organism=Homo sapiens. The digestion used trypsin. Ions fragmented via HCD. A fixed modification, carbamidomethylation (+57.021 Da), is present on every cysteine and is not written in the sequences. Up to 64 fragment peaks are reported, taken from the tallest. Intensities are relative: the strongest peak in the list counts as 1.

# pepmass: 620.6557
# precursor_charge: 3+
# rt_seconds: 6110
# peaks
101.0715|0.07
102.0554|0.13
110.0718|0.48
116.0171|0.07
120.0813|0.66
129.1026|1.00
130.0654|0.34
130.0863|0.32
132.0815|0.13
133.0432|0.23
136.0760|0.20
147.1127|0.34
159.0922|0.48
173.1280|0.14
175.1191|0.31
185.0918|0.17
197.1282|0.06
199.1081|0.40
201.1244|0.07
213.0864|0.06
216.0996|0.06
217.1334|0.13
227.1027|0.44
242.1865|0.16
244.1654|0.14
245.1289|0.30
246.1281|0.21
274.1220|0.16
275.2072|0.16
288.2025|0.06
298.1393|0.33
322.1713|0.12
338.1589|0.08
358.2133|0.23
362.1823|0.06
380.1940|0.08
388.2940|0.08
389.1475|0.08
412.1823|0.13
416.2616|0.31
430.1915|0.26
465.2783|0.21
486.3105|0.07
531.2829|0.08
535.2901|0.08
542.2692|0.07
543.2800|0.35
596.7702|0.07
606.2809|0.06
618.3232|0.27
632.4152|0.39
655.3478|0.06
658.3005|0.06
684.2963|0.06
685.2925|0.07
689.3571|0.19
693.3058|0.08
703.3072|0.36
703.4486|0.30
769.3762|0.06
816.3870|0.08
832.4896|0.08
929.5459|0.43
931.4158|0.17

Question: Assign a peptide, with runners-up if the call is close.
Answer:
1) N[+0.9840]GKEICLDPEAPFLKK (99%)

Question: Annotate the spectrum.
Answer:
* 129.1026 = y1-18
* 120.0813 = imm F
* 929.5459 = y8
* 632.4152 = y5
* 703.3072 = b6
* 543.2800 = b5
* 147.1127 = y1
* 298.1393 = int. PEA
* 130.0863 = y1-17
* 703.4486 = y6
* 430.1915 = b4
* 358.2133 = int. PFL
* 133.0432 = imm C(cam)
* 465.2783 = y8^2
* 931.4158 = b8
* 275.2072 = y2
* 102.0554 = imm E
* 412.1823 = b4-18
* 389.1475 = int. CLD
* 832.4896 = y7
* 816.3870 = b7
* 388.2940 = y3
* 486.3105 = int. PFLK
* 685.2925 = b6-18
* 655.3478 = int. PEAPFL

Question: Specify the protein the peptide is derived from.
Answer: C-X-C motif chemokine 5 (CXCL5, P42830), residues 86 to 101.